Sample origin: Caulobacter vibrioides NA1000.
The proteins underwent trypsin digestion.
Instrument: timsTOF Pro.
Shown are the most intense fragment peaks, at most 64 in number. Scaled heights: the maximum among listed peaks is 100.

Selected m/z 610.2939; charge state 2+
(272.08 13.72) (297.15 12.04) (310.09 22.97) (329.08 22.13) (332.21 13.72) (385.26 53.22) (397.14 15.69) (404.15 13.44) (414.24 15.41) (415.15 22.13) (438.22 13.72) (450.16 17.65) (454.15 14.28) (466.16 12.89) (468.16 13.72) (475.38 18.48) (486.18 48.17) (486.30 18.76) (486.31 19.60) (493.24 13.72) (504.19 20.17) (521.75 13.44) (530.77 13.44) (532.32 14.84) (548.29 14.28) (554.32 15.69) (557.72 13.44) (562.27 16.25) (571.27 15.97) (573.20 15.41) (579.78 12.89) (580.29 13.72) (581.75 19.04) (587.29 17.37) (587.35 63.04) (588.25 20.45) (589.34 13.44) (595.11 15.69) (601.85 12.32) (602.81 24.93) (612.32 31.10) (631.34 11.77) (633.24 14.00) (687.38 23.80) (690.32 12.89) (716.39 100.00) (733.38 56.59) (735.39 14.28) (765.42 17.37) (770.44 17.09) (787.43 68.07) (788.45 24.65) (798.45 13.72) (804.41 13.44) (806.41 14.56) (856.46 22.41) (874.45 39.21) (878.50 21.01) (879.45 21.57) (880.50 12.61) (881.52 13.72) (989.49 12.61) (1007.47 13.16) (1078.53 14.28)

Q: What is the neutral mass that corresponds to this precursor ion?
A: A neutral mass of 1218.573 Da follows from (m/z − 1.00728) × 2.

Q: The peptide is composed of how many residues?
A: Its length is 11 residues.

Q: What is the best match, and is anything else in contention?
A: [Acetyl]-TSDSAETTPLR
Posterior probability: 0.99

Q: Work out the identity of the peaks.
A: 385.26 y3; 486.31 y4; 587.35 y5; 716.39 y6; 787.43 y7; 874.45 y8; 989.49 y9; 504.19 b5; 633.24 b6; 856.46 y8-H2O; 415.15 b4-H2O; 486.18 b5-H2O

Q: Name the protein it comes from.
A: Protoheme IX farnesyltransferase (ctaB, Q9A301), residues 2 to 12.

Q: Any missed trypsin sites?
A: It has none.

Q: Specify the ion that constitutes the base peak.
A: It is y6 at m/z 716.39: the last 6 residues (ETTPLR), charge 1+.